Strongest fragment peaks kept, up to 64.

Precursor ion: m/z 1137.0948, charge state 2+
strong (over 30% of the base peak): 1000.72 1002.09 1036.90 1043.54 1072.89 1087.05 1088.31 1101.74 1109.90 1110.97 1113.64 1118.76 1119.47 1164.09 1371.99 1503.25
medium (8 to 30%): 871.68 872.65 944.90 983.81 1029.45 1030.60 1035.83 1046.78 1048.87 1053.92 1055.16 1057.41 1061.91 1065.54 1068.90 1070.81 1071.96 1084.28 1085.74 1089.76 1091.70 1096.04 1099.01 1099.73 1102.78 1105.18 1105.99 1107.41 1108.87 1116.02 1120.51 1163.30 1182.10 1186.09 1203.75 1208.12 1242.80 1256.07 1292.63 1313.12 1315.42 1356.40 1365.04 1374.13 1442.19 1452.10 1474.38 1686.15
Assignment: AQGFLANTVEEIEAEVVAVQR
Probability: 80%
Observed mass: 2272.175 Da
Fragment annotation:
m/z 871.68: y8
m/z 1000.72: y9
m/z 1101.74: y20 2+
m/z 1113.64: y10
m/z 1242.80: y11
m/z 1371.99: y12
m/z 1686.15: y15

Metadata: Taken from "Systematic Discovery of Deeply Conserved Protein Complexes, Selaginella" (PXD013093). The sample originates from Selaginella moellendorffii. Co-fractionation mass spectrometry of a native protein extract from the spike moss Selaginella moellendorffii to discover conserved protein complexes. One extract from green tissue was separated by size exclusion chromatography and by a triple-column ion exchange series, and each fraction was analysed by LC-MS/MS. Experimental condition: run type: fraction series; material: green tissue; extract: native protein extract, size exclusion chromatography; fraction: SEC fraction 20. The peptides come from proteins digested with trypsin. For these measurements the instrument was Orbitrap Fusion Lumos. Fragment m/z values are accurate only to about 0.5.